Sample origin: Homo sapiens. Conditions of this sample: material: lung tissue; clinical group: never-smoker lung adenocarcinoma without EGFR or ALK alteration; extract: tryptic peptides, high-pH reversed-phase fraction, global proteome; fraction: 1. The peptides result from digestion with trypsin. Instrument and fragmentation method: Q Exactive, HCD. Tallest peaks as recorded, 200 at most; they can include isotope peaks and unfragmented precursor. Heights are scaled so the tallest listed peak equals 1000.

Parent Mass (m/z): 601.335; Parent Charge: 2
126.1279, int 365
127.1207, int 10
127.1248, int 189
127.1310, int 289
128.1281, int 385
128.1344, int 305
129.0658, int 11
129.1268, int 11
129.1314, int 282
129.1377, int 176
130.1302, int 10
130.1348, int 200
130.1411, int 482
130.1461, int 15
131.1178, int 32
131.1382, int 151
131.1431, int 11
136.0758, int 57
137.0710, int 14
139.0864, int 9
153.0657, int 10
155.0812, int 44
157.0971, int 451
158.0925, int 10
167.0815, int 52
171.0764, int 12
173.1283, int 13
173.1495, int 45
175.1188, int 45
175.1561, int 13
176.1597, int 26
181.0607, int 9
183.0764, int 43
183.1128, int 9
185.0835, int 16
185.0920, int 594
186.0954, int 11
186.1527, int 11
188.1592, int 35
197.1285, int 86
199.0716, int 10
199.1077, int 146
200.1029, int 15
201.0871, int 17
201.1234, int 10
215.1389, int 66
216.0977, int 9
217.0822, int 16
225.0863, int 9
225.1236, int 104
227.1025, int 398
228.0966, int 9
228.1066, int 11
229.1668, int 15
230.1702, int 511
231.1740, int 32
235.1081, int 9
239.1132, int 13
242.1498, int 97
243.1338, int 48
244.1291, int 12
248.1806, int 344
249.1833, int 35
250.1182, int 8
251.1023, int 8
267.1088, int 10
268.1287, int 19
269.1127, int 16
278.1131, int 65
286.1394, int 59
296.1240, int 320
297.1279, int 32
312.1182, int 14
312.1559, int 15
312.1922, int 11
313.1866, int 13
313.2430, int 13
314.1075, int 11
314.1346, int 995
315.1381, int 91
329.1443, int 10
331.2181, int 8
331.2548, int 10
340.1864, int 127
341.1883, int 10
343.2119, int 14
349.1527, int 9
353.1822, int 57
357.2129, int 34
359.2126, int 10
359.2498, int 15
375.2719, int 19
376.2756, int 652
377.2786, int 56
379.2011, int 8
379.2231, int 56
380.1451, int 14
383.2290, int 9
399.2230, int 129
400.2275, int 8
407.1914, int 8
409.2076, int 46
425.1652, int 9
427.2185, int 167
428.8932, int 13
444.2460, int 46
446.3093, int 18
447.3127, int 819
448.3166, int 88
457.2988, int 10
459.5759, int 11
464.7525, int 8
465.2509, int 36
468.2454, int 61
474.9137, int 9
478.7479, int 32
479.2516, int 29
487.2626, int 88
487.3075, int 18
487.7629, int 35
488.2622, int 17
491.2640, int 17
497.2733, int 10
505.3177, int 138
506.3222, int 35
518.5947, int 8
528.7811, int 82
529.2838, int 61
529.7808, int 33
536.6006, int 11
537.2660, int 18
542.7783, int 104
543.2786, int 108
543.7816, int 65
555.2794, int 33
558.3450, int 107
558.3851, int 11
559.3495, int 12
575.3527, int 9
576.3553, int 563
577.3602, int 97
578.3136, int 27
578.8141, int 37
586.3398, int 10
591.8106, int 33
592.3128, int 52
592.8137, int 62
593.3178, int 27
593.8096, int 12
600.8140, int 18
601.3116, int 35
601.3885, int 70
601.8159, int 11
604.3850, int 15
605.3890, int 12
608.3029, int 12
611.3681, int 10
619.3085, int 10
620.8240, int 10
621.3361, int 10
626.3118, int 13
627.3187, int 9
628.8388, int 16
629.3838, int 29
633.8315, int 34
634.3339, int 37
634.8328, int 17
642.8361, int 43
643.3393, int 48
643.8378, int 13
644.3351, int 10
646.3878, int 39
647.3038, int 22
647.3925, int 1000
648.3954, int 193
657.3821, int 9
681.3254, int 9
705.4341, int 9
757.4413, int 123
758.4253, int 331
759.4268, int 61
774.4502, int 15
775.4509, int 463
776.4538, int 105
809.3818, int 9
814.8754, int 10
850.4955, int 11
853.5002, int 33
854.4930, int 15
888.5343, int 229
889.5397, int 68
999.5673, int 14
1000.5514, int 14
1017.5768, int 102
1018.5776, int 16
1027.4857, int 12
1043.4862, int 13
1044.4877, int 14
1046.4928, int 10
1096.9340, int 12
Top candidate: SPELQAEAK[TMT6plex] [0.99]
Monoisotopic mass: 1200.6553 Da
Intensity explained: 79%
Bonds covered: 7 of 8
Protein: Apolipoprotein A-II (APOA2, P02652)
Species: Homo sapiens
Measured neutral mass: 1200.655 Da
Peak annotations:
mz,ion
376.2756,y1
447.3127,y2
576.3553,y3
647.3925,y4
775.4509,y5
888.5343,y6
1017.5768,y7
185.0920,b2
314.1346,b3
427.2185,b4
555.2794,b5
626.3118,b6
359.2498,y1-NH3
558.3450,y3-H2O
629.3838,y4-H2O
757.4413,y5-H2O
758.4253,y5-NH3
379.2231,y5-H2O++
999.5673,y7-H2O
1000.5514,y7-NH3
167.0815,b2-H2O
296.1240,b3-H2O
409.2076,b4-H2O
537.2660,b5-H2O
608.3029,b6-H2O
157.0971,a2
286.1394,a3
399.2230,a4
183.0764,internal AE-H2O
199.1077,internal PE-CO
200.1029,internal QA
201.0871,internal AE
215.1389,internal EL-CO
225.1236,internal EL-H2O
227.1025,internal PE
242.1498,internal LQ
243.1338,internal EL
313.1866,internal LQA
329.1443,internal QAE
340.1864,internal PEL
468.2454,internal PELQ
230.1702,whole tag
126.1279,reporter ion
127.1207,reporter ion
127.1248,reporter ion
127.1310,reporter ion
128.1281,reporter ion
128.1344,reporter ion
129.1268,reporter ion
129.1314,reporter ion
129.1377,reporter ion
130.1302,reporter ion
130.1348,reporter ion
130.1411,reporter ion
130.1461,reporter ion
131.1382,reporter ion
131.1431,reporter ion
186.0954,b2 isotope
228.1066,internal PE isotope
231.1740,whole tag isotope
297.1279,b3-H2O isotope
315.1381,b3 isotope
341.1883,internal PEL isotope
377.2786,y1 isotope
400.2275,a4 isotope
448.3166,y2 isotope
559.3495,y3-H2O isotope
577.3602,y3 isotope
627.3187,b6 isotope
648.3954,y4 isotope
759.4268,y5-NH3 isotope
776.4538,y5 isotope
889.5397,y6 isotope
1018.5776,y7 isotope